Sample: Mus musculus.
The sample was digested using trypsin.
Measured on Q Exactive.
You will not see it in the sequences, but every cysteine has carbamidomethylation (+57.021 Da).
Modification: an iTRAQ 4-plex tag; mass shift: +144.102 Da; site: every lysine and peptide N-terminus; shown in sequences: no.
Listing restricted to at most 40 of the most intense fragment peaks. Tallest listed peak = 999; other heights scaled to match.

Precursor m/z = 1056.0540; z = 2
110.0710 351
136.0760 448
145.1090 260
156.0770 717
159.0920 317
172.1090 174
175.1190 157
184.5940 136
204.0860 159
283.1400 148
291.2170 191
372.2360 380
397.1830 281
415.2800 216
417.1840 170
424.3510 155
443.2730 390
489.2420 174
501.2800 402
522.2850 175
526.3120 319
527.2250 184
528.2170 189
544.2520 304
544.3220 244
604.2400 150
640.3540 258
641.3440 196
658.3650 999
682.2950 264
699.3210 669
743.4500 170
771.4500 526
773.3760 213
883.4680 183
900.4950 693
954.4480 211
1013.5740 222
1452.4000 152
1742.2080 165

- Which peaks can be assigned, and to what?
  156.0770  y1
417.1840  y3
699.3210  y6
372.2360  b2
443.2730  b3
544.3220  b4
658.3650  b5
771.4500  b6
900.4950  b7
1013.5740  b8
528.2170  y4-NH3
682.2950  y6-NH3
526.3120  b4-H2O
640.3540  b5-H2O
641.3440  b5-NH3
883.4680  b7-NH3
415.2800  a3
743.4500  a6
283.1400  internal QPG
397.1830  internal PGQN
544.2520  internal PGQNF
110.0710  imm. H
145.1090  intact tag

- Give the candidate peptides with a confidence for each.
  LNATNIELATVQPGQNFH (confidence 99%)

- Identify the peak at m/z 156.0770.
  The signal at m/z 156.0770 corresponds to y1, namely the last residue (H), charge 1+.